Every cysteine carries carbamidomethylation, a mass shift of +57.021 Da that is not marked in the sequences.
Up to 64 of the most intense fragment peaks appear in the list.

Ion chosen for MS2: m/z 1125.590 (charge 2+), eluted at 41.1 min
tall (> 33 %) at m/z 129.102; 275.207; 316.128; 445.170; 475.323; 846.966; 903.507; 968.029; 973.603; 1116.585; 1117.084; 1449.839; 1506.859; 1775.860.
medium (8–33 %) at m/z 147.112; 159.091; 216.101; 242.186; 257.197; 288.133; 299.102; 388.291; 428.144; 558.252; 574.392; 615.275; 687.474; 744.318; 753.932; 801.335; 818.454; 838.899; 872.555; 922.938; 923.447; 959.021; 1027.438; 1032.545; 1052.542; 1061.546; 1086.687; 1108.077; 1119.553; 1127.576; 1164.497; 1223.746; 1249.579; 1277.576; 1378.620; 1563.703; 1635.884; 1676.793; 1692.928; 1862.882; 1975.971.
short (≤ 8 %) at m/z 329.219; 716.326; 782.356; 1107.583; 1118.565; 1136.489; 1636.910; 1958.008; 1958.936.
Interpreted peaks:
y1 +K	147.112
y2 +K	275.207
y3 +L	388.291
y4 +S	475.323
y5 +V	574.392
y6 +L	687.474
y8 +GQ	872.555
y9 +T	973.603
y10 +L	1086.687
y11 +H	1223.746
y13 +PE	1449.839
y14 +G	1506.859
y14 2+	753.932
y15 2+ +E	818.454
y16 +G	1692.928
y16 2+	846.966
y17 2+ +L	903.507
y18 2+ +E	968.029
y19 2+ +E	1032.545
b2 +WE	316.128
b3 +E	445.170
b4 +L	558.252
b5 +G	615.275
b6 +E	744.318
b7 +G	801.335
b9 +PE	1027.438
b10 +H	1164.497
b11 +L	1277.576
b12 +T	1378.620
b14 +GQ	1563.703
b14 2+	782.356
b15 +L	1676.793
b15 2+	838.899
b16 +V	1775.860
b17 +S	1862.882
b18 +L	1975.971
b19 2+ +K	1052.542
y1-H2O	129.102
y2-H2O	257.197
y18-H2O 2+	959.021
b17-H2O 2+	922.938
b18-NH3	1958.936
a2	288.133
a6	716.326
a11	1249.579
parent-H2O 2+	1116.585
parent-NH3 2+	1117.084
int. LK	242.186
int. SLK	329.219
imm. W	159.091
b17-H2O 2+ M+1	923.447
Proposed peptide: WEELGEGPEHLTGQLVSLKK (almost certain)
Formula: C101H160N26O32
Explained intensity: 91%
Backbone bonds with an ion: 17 of 19
Protein: KICSTOR complex protein ITFG2 (ITFG2, Q969R8)
Protein positions: 157-176
Protein's organism: Homo sapiens
Observed mass: 2249.165 Da
Residues the ladder does not order: P8-E9, G13-Q14

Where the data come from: Source species: Homo sapiens. The proteins underwent trypsin digestion. Spectra were acquired by HCD fragmentation.